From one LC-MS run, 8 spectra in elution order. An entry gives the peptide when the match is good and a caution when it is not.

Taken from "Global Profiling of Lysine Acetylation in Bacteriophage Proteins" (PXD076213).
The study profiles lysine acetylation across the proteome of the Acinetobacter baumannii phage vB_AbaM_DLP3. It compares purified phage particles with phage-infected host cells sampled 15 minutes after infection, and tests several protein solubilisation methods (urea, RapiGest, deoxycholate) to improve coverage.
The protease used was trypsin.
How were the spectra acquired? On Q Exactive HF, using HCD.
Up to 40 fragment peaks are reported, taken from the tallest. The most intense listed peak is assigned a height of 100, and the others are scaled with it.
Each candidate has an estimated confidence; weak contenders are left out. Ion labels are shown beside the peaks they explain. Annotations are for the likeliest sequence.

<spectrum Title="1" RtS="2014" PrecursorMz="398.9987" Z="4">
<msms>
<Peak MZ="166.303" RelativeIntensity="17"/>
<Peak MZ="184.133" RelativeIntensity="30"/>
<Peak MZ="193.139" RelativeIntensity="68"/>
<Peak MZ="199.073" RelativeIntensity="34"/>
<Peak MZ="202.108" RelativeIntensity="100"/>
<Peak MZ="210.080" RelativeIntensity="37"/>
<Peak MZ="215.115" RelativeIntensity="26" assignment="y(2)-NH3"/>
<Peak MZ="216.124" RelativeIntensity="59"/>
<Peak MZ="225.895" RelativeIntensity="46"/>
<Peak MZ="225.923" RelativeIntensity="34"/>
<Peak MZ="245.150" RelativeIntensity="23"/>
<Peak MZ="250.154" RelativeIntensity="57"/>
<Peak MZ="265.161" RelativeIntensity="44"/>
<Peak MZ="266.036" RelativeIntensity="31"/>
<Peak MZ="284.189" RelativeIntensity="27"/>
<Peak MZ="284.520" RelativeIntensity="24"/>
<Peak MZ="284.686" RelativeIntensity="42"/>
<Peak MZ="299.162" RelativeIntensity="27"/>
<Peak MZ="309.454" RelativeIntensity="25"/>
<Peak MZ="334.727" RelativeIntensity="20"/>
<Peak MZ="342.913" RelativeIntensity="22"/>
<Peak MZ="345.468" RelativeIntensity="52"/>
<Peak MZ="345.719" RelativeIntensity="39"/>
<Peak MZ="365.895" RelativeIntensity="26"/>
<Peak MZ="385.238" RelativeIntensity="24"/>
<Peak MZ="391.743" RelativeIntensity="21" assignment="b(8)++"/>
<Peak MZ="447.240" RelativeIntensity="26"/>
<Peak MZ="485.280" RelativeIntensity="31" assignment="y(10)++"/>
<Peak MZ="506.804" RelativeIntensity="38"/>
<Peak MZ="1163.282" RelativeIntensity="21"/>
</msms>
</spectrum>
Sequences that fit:
  AILRAVGTLAPAARGR [0.45]

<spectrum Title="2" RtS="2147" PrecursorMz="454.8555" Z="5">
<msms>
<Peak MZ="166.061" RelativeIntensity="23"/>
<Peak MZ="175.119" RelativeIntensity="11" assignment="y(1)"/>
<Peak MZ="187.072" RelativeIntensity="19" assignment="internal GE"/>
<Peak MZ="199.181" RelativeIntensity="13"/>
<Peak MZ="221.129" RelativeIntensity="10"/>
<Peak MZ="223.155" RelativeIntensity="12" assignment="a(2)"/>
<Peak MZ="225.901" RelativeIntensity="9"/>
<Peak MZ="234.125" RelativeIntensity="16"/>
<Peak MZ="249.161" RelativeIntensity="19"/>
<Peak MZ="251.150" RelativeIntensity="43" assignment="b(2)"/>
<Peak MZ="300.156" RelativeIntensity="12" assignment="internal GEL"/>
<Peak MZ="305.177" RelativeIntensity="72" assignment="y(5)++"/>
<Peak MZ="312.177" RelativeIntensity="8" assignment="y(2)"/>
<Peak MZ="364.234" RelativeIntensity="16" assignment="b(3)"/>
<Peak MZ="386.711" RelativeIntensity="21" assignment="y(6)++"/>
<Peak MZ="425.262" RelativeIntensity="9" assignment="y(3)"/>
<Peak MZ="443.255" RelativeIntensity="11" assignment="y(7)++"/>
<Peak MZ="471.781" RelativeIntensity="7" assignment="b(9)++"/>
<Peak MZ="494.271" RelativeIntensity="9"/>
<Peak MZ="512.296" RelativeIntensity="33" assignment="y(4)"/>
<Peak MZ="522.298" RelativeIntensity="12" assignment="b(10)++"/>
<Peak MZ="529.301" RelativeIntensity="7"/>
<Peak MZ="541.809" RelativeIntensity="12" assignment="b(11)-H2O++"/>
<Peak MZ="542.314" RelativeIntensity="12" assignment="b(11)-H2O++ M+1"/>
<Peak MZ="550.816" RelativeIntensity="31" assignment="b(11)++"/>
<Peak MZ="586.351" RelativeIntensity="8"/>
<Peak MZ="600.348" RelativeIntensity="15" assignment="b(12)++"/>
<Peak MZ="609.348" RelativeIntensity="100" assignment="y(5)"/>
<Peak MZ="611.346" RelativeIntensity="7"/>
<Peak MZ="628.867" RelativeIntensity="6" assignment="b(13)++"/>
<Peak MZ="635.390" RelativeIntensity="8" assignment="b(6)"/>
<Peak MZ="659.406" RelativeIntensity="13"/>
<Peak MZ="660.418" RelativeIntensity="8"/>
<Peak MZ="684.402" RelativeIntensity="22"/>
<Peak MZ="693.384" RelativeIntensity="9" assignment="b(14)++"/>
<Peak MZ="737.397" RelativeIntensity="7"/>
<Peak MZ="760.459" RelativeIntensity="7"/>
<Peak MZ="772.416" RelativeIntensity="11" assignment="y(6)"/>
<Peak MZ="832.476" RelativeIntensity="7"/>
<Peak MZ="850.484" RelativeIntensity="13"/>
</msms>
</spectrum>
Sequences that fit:
  IHLISALHGTGVGELYPSIHR [0.99]

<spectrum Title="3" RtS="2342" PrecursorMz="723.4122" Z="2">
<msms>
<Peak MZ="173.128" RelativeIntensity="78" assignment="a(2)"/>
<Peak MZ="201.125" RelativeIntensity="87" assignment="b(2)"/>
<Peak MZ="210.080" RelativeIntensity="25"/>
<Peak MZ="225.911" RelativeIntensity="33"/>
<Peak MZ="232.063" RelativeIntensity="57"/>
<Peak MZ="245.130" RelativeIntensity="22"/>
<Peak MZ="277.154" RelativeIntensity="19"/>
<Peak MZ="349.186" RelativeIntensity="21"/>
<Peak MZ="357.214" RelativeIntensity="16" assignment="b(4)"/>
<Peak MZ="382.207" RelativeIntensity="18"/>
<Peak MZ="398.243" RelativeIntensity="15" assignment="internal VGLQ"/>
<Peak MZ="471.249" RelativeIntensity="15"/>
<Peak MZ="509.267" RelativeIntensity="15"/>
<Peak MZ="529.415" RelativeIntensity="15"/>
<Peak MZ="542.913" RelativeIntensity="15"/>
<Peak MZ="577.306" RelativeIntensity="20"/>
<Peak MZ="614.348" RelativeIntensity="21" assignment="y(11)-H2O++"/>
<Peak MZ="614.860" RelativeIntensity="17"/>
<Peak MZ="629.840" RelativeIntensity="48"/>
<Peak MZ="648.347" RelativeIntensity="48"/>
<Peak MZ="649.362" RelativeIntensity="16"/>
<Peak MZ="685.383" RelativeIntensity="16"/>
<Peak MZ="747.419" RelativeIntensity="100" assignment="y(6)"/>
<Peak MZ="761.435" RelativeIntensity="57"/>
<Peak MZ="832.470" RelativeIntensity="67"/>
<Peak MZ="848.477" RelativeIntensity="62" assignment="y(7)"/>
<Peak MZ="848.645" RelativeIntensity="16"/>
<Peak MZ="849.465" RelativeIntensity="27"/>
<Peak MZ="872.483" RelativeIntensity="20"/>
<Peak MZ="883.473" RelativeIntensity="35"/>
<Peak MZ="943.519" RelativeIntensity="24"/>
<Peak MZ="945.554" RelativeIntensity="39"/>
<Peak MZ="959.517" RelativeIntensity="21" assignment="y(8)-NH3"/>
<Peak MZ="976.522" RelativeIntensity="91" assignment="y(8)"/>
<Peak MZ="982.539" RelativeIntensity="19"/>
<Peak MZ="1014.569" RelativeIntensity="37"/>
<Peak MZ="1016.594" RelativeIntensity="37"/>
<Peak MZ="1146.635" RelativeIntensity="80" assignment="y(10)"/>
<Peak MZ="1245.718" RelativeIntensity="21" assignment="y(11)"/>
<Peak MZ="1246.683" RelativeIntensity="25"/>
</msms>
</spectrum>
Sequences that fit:
  TVVGLQTPLTNFR [0.98]

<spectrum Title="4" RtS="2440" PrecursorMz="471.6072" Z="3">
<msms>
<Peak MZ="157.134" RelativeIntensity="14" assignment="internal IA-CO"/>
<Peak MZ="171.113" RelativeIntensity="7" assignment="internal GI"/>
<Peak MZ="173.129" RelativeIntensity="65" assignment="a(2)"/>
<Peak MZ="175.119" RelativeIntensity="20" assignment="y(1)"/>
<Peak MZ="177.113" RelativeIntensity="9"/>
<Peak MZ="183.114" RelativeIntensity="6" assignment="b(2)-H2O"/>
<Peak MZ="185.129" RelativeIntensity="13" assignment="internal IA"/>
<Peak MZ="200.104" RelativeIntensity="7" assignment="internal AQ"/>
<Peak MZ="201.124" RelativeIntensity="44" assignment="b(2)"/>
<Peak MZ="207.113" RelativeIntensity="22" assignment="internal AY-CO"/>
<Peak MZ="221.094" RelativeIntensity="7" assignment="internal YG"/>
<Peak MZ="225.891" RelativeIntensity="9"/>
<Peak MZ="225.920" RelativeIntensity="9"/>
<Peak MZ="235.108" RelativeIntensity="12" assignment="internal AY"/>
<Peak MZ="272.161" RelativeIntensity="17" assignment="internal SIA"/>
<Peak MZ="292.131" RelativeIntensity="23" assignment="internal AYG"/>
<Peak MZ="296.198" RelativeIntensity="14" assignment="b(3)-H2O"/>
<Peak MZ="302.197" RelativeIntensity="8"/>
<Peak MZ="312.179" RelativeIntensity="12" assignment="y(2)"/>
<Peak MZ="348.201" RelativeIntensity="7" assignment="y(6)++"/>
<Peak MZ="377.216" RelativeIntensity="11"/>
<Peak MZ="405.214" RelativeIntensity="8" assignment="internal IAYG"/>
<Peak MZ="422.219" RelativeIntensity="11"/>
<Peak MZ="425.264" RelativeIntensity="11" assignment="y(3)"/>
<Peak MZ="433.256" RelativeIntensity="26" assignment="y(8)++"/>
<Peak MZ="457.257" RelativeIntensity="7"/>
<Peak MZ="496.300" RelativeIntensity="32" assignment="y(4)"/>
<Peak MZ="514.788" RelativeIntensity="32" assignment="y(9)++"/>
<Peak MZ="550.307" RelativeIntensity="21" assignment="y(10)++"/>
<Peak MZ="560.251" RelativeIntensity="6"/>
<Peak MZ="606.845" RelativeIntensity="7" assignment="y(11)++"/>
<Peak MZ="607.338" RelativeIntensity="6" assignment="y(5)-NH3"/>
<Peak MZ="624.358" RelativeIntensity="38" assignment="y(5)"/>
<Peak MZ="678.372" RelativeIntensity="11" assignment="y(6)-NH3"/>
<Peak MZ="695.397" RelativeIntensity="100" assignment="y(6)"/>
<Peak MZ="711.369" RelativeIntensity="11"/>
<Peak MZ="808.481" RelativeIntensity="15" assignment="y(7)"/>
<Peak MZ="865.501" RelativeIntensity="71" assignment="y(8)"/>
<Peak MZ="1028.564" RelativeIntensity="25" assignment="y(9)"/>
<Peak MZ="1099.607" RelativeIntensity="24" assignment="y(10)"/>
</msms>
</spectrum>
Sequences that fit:
  LSIAYGIAQALHR [0.99]

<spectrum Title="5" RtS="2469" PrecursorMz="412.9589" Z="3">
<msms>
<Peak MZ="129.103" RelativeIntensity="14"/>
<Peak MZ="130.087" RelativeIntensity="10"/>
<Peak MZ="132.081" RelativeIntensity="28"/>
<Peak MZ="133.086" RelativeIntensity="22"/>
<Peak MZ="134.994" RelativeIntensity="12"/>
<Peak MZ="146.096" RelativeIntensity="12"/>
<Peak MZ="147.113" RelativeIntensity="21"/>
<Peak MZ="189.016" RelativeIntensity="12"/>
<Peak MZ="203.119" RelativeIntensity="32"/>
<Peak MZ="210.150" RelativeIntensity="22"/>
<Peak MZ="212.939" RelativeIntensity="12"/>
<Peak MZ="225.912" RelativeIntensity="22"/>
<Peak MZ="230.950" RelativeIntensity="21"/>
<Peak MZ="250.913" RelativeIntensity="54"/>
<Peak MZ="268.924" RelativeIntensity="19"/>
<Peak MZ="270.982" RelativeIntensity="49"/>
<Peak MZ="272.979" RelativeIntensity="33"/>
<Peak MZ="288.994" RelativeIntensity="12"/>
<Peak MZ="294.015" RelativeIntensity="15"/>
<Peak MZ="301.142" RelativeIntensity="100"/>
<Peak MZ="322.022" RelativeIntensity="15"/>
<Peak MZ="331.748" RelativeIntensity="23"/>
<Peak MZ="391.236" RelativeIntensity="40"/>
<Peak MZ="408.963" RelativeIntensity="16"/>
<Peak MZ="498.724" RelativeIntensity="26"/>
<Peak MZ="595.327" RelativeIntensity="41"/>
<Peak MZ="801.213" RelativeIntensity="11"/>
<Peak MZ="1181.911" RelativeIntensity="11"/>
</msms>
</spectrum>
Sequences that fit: none found

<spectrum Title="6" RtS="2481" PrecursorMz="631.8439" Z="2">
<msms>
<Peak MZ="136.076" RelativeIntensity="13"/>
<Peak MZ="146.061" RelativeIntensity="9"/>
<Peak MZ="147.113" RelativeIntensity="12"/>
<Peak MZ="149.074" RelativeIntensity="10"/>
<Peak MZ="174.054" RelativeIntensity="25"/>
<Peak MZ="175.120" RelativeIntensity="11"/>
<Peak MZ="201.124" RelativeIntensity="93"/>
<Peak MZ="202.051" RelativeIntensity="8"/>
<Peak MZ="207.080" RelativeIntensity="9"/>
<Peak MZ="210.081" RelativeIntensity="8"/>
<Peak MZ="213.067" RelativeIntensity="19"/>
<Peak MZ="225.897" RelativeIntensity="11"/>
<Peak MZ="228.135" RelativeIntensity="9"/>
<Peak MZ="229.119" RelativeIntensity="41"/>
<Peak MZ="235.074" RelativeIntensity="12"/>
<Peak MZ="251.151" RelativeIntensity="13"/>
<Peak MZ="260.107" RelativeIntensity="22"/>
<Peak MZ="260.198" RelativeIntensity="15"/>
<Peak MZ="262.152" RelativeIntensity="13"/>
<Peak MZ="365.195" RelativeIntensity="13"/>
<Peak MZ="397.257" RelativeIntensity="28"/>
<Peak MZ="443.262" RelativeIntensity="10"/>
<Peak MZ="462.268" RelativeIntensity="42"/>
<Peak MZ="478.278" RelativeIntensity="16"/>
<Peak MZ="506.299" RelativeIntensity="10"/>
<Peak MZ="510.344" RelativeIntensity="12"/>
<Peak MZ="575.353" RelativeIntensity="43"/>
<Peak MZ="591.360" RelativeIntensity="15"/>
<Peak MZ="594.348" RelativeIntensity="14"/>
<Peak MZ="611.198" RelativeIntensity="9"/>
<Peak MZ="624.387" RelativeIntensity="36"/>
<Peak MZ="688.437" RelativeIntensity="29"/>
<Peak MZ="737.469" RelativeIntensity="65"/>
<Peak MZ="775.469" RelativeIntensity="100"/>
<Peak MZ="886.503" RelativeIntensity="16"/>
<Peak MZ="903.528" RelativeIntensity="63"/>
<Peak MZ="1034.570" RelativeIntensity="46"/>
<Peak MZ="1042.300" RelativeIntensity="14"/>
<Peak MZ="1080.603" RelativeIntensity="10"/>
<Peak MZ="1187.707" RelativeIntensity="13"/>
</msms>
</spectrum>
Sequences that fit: no confident match

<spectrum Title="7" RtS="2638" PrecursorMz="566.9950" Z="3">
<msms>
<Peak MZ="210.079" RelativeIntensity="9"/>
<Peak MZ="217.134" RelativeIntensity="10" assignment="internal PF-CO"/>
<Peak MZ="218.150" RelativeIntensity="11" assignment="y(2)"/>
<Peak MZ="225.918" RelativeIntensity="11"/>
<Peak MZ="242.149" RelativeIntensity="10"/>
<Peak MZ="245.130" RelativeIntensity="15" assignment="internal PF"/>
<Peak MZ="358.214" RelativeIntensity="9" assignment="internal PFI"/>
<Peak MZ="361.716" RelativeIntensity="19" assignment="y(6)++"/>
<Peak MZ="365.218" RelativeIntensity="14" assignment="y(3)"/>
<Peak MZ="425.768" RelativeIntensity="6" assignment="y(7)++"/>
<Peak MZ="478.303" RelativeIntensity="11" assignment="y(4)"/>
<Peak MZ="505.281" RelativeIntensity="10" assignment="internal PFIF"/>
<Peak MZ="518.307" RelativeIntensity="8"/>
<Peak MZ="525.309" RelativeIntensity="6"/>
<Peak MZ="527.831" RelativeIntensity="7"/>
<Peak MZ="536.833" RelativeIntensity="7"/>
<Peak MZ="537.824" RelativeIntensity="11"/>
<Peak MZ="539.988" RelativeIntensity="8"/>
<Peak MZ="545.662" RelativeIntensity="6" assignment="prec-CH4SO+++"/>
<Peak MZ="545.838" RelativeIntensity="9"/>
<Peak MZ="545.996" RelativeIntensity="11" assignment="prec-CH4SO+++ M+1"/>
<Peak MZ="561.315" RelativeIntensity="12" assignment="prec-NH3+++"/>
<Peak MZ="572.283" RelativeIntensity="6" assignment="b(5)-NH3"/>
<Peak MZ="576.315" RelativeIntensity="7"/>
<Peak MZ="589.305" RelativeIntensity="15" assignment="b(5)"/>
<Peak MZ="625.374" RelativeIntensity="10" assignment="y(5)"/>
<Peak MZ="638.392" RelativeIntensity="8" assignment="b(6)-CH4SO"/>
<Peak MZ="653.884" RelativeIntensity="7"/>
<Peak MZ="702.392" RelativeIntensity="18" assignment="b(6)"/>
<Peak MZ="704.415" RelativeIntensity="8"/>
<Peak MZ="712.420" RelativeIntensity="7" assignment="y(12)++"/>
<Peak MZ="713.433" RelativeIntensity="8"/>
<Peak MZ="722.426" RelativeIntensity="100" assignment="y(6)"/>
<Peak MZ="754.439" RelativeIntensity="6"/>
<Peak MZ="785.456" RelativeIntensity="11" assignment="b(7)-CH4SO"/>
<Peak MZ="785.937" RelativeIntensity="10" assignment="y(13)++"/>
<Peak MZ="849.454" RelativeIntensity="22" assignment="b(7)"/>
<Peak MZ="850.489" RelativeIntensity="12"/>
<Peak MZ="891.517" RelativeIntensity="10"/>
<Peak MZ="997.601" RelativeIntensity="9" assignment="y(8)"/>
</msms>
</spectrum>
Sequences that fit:
  KM[+15.9949]ALELFKPFIFAK [0.99]

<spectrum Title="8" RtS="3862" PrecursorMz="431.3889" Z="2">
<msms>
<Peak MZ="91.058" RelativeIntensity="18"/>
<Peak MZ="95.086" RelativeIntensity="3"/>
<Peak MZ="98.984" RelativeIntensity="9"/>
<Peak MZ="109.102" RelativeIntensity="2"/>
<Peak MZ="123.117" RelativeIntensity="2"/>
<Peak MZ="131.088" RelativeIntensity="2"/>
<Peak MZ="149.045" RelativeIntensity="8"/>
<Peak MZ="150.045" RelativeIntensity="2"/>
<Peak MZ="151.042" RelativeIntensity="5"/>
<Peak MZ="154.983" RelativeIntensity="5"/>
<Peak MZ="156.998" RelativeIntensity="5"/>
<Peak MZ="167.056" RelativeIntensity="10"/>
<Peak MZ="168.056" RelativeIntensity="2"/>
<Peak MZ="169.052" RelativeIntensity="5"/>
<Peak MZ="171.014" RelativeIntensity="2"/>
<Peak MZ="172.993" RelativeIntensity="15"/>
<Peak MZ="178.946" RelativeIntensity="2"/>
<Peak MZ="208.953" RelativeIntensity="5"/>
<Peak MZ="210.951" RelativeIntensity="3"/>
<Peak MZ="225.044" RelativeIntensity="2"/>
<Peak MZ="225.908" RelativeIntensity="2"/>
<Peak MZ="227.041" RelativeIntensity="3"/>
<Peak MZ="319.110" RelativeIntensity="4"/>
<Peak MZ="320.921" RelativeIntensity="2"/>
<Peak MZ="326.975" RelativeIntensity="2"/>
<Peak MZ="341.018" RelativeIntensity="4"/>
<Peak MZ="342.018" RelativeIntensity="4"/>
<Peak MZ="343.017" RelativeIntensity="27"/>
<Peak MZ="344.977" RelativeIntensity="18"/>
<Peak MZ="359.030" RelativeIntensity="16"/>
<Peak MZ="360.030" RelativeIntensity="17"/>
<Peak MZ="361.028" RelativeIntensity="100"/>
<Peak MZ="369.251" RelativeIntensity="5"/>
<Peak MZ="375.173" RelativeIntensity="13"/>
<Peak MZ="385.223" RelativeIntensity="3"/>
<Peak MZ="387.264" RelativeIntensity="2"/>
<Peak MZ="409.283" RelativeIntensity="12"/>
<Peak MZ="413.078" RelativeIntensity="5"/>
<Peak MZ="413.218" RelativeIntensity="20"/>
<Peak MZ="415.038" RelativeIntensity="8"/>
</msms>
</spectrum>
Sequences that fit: unidentified